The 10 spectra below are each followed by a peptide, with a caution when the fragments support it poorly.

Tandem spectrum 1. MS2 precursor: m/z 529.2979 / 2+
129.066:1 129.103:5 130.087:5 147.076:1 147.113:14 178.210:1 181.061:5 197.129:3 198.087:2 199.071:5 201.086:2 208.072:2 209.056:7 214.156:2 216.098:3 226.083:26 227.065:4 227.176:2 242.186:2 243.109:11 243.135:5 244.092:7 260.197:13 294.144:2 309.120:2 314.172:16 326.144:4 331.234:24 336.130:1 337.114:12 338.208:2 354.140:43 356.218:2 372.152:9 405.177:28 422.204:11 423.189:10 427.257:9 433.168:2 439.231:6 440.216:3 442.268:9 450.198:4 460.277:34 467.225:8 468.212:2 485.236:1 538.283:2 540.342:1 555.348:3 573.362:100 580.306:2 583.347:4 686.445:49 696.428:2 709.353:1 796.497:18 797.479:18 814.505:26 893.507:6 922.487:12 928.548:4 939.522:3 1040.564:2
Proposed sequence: ENQILEALK
ID confidence: 0.99
Molecular formula: C46H80N12O16
Bond coverage: 8 of 8
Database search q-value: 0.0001
Taxon: Trichoplusia ni
Ion assignments: y1+ 147.11 | y2+ 260.20 | y3+ 331.23 | y4+ 460.28 | y5+ 573.36 | y6+ 686.45 | y7+ 814.51 | y8+ 928.55 | b2+ 244.09 | b3+ 372.15 | b4+ 485.24 | y1-H2O+ 129.10 | y1-NH3+ 130.09 | y2-H2O+ 242.19 | y4-H2O+ 442.27 | y5-H2O+ 555.35 | y7-H2O+ 796.50 | y7-NH3+ 797.48 | b2-H2O+ 226.08 | b2-NH3+ 227.07 | b3-H2O+ 354.14 | b4-H2O+ 467.23 | b4-NH3+ 468.21 | b5-H2O+ 580.31 | b6-H2O+ 709.35 | a2+ 216.10 | internal EA 201.09 | internal IL 227.18 | internal NQ 243.11 | internal LE 243.14 | internal LEA 314.17 | internal ILE-H2O 338.21 | internal ILE 356.22 | internal ILEA 427.26

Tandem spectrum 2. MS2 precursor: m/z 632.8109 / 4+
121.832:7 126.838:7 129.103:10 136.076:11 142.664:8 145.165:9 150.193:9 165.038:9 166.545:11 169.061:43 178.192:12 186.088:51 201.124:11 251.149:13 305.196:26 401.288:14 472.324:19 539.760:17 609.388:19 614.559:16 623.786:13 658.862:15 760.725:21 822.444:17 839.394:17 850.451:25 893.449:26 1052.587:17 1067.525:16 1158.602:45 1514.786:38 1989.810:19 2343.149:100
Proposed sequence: GQAEESHM[+15.9949]KPTTYSQDIHALIR
ID confidence: 0.90
Molecular formula: C107H170N32O37S
Bond coverage: 5 of 21
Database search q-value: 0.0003
Taxon: Trichoplusia ni
Ion assignments: y3+ 401.29 | y4+ 472.32 | y5+ 609.39 | y5++ 305.20 | y9+ 1052.59 | y20+ 2343.15 | b2+ 186.09 | b2-NH3+ 169.06 | internal IH 251.15 | Imm-Y 136.08

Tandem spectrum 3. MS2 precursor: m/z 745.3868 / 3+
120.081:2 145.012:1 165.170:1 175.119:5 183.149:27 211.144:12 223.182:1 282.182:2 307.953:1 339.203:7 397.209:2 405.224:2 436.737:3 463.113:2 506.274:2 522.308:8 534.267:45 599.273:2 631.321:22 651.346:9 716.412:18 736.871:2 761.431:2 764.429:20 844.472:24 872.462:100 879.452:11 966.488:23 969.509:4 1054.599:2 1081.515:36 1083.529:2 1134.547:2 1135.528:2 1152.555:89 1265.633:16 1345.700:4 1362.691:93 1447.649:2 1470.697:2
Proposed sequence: RTFEPLQPIADSDIESFLR
ID confidence: 0.99
Molecular formula: C100H156N26O32
Bond coverage: 13 of 18
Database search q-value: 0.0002
Ion assignments: y1+ 175.12 | y4+ 522.31 | y5+ 651.35 | y6+ 764.43 | y7+ 879.45 | y8+ 966.49 | y9+ 1081.52 | y10+ 1152.56 | y11+ 1265.63 | y12+ 1362.69 | b3+ 405.22 | b4+ 534.27 | b5+ 631.32 | b7+ 872.46 | b7++ 436.74 | b8+ 969.51 | y10-H2O+ 1134.55 | y10-NH3+ 1135.53 | y13-H2O++ 736.87 | a4+ 506.27 | a7+ 844.47 | internal PL-CO 183.15 | internal PL 211.14 | internal PIA 282.18 | internal PLQ 339.20 | internal PIAD 397.21 | Imm-F 120.08

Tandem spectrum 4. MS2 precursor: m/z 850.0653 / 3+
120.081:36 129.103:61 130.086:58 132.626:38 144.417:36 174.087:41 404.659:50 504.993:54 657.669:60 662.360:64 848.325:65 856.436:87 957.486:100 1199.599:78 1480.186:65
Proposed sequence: NSGC[+57.0215]DDKAPFGSLELTGHLGDVMK
ID confidence: 0.60
Ion assignments: y6+ 662.36 | y8+ 856.44 | y9+ 957.49 | y11+ 1199.60 | b8+ 848.33 | y1-H2O+ 129.10 | y1-NH3+ 130.09 | a2+ 174.09 | Imm-F 120.08

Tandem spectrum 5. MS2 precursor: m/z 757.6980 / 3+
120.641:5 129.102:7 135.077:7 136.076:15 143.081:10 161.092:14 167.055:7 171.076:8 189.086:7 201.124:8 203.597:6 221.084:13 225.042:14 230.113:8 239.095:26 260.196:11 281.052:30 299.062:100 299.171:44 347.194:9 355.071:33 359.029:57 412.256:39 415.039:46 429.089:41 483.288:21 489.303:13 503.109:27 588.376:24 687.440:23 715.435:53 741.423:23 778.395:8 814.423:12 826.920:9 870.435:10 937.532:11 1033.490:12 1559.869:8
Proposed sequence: STQTDSPHTTYDSYVVTQIK
ID confidence: 0.90
Molecular formula: C98H151N25O37
Bond coverage: 6 of 19
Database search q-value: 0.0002
Taxon: Trichoplusia ni
Ion assignments: y2+ 260.20 | y4+ 489.30 | y5+ 588.38 | y6+ 687.44 | y8+ 937.53 | b2+ 189.09 | y1-H2O+ 129.10 | y18-NH3++ 1033.49 | b2-H2O+ 171.08 | a2+ 161.09 | Imm-Y 136.08

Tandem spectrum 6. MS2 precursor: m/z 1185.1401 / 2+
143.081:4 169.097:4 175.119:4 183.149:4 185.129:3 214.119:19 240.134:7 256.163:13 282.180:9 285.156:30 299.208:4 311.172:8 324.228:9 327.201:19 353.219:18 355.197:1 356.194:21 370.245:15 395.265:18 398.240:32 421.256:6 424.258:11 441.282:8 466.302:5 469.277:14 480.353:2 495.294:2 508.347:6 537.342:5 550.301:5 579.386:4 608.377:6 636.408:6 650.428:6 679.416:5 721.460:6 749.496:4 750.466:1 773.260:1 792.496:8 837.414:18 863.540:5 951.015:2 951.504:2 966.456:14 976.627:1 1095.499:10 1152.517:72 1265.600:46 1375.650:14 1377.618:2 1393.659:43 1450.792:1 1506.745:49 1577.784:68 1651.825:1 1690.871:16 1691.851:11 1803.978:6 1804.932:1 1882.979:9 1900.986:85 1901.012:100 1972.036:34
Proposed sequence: AAAALAPLLALQIGEEGTEEFVR
ID confidence: 0.90
Other candidates: AAAAIAPLLALQIGEEGTEEFVR - 0.05
Mass alone cannot separate the I and L versions.
Molecular formula: C106H173N27O34
Bond coverage: 18 of 22
Ion assignments (top candidate): y1+ 175.12 | y3+ 421.26 | y4+ 550.30 | y7+ 837.41 | y8+ 966.46 | y9+ 1095.50 | y10+ 1152.52 | y11+ 1265.60 | y12+ 1393.66 | y13+ 1506.75 | y14+ 1577.78 | y15+ 1690.87 | y16+ 1803.98 | y17+ 1901.01 | y17++ 951.02 | y18+ 1972.04 | b2+ 143.08 | b3+ 214.12 | b4+ 285.16 | b5+ 398.24 | b6+ 469.28 | b8+ 679.42 | b9+ 792.50 | b10+ 863.54 | b11+ 976.63 | y12-H2O+ 1375.65 | y17-H2O+ 1882.98 | a5+ 370.25 | a6+ 441.28 | internal AP 169.10 | internal AL 185.13 | internal LAP 282.18 | internal PLL 324.23 | internal AAAL 327.20 | internal ALAP 353.22 | internal LAPL 395.27 | internal PLLAL 508.35 | internal PLLALQ 636.41

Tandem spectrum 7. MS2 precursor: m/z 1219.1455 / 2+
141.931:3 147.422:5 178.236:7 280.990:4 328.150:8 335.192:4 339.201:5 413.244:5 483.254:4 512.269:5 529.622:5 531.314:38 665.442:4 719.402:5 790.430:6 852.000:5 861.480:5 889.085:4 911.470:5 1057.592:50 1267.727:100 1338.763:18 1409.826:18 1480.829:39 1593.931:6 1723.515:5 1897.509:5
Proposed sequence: GVSASDPTEIAAAPLPVAASTPVSTK
ID confidence: 0.90
Molecular formula: C106H177N27O38
Bond coverage: 10 of 25
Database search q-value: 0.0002
Taxon: Trichoplusia ni
Ion assignments: y3+ 335.19 | y5+ 531.31 | y7+ 719.40 | y8+ 790.43 | y9+ 861.48 | y11+ 1057.59 | y13+ 1267.73 | y14+ 1338.76 | y16+ 1480.83 | y17+ 1593.93 | internal PTE 328.15 | internal PVAA 339.20 | internal PTEIA 512.27

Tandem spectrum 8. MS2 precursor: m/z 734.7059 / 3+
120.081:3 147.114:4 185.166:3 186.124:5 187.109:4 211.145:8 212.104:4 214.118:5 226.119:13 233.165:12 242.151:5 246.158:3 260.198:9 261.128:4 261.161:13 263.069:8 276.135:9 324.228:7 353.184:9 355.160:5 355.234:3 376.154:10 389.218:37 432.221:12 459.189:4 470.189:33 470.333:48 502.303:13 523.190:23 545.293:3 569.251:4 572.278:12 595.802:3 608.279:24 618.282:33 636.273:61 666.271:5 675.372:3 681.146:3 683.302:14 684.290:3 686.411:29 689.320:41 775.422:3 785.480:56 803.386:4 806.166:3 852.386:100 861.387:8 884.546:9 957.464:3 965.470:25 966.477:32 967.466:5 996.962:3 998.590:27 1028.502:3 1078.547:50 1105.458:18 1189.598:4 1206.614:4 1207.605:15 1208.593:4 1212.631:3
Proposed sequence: LM[+15.9949]DM[+15.9949]IPQEDVNVVSEPLIK
ID confidence: 0.99
Molecular formula: C95H160N22O33S2
Bond coverage: 13 of 18
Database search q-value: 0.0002
Taxon: Trichoplusia ni
Ion assignments: y1+ 147.11 | y2+ 260.20 | y4+ 470.33 | y6+ 686.41 | y7+ 785.48 | y8+ 884.55 | y9+ 998.59 | b2+ 261.13 | b3+ 376.15 | b4+ 523.19 | b5+ 636.27 | b7+ 861.39 | b9+ 1105.46 | b4-CH4SO+ 459.19 | b5-CH4SO+ 572.28 | a5+ 608.28 | internal PLI 324.23 | internal PQE 355.16 | internal PQED 470.19 | internal PQEDVN 683.30

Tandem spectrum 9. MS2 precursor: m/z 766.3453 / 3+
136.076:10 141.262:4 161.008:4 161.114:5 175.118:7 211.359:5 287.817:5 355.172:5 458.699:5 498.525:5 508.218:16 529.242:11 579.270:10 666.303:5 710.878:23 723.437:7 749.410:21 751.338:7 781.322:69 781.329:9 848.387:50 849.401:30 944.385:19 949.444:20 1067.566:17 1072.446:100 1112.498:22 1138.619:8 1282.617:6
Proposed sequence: REENHDYAGLYTPFGQEDR
ID confidence: 0.99
Molecular formula: C99H141N29O35
Bond coverage: 11 of 18
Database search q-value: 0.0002
Ion assignments: y1+ 175.12 | y6+ 751.34 | y7+ 848.39 | y8+ 949.44 | y9+ 1112.50 | y11+ 1282.62 | b4+ 529.24 | b5+ 666.30 | b6+ 781.32 | b7+ 944.39 | b8++ 508.22 | b9+ 1072.45 | Imm-Y 136.08

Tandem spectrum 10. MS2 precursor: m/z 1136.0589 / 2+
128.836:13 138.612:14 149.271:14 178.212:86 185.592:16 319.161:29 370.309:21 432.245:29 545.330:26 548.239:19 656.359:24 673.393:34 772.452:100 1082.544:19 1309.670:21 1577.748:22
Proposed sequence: SNTSSAQQASTSSYVVQIIDGK
ID confidence: 0.90
Molecular formula: C94H155N27O38
Bond coverage: 6 of 21
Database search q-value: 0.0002
Taxon: Trichoplusia ni
Ion assignments: y3+ 319.16 | y4+ 432.25 | y5+ 545.33 | y6+ 673.39 | y7+ 772.45 | b6+ 548.24 | y6-NH3+ 656.36

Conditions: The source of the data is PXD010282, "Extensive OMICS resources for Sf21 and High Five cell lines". The study's record names Spodoptera frugiperda and Trichoplusia ni. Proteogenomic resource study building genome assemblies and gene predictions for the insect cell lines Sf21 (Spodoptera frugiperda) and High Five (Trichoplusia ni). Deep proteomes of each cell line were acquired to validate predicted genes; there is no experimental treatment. Enzymatic digestion was performed using trypsin. Peaks come from MaxQuant's processed lists, in which most multiply charged fragments are given as 1+.